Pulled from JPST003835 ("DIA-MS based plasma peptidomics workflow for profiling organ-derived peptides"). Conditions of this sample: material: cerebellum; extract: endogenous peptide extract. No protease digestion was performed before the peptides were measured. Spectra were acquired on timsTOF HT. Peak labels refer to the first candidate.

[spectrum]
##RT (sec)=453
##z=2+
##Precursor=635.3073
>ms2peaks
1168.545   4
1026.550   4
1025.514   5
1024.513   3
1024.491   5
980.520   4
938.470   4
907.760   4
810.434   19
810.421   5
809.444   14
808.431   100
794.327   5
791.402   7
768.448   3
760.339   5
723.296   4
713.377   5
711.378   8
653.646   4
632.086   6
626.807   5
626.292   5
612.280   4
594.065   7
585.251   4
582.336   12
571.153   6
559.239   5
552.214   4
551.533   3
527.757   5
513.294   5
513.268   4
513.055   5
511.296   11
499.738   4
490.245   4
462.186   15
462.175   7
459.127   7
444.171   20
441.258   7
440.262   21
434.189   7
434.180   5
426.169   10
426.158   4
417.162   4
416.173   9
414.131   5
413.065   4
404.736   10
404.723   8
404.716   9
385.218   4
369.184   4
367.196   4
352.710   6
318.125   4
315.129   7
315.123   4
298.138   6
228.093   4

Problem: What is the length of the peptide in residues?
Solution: Number of residues: 13.

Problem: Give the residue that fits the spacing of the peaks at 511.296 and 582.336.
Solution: The peaks are 71.040 apart, matching alanine (A) with residue mass 71.037.

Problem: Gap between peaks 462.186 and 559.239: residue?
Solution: Gap 97.053: proline (P), residue mass 97.053.

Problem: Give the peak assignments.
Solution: 440.26 [y4+], 511.30 [y5+], 582.34 [y6+], 711.38 [y7+], 808.43 [y8+], 404.72 [y8++], 1024.51 [y10+], 1168.55 [y12+], 462.19 [b5+], 559.24 [b6+], 791.40 [y8-NH3+], 315.13 [b4-H2O+], 444.17 [b5-H2O+], 434.19 [a5+], 626.29 [parent-H2O++], 298.14 [int(PEA)]

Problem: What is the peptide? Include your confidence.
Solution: TGSSEPEAAPAPR
ID confidence: high

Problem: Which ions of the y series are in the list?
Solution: y4, y5, y6, y7, y8, y10 and y12.

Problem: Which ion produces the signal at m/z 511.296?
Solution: m/z 511.296 is labelled y5+, which refers to the last 5 residues (APAPR), charge 1+.

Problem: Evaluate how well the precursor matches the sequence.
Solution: A theoretical m/z of 635.3071 puts the error at +0.3 ppm.